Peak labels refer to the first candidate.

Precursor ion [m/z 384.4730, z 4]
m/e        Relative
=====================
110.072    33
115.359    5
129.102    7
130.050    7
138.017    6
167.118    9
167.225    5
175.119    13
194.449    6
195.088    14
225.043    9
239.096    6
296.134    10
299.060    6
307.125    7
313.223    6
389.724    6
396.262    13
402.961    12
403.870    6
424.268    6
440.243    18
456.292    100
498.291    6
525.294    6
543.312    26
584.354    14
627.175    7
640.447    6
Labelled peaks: 175.119 [y1 +R]; 456.292 [y4 +PAI]; 584.354 [y5 +Q]; 440.243 [y8++ +TGH]; 313.223 [b3 +KAL]; 543.312 [b5 +TE]; 396.262 [b4-H2O]; 195.088 [int. GH]; 296.134 [int. TGH]; 110.072 [immonium H]
What it could be:
#1 KALTELTGHQPAIR (prob. 99%)
Mods: none; Chemical formula: C67H115N21O20; Calculated monoisotopic mass: 1533.8627 Da; Error: +0.1 ppm; Share of listed intensity explained: 66%; Cleavages seen: 6 of 13; Protein match: Large ribosomal subunit protein uL5 (rpl5p, A0A060HM94); Residues: 31-44; Taxon: Nitrososphaera viennensis; Order taken from the database: K1-L3, T4-E5, T7-H9, P11-I13

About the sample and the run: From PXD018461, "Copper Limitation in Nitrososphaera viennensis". The sample was sourced from Nitrososphaera viennensis EN76. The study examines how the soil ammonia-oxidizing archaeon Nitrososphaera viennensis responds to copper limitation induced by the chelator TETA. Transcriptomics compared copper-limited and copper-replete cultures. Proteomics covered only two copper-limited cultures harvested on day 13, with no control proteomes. Experimental condition: strain: EN76; material: cells; treatment: copper limitation (TETA chelator); time: 13 days; extract: TRIzol protein extract. The proteins were cleaved with trypsin. Measured on Q Exactive Plus. The software merged each recognised isotope cluster into one peak at charge 1.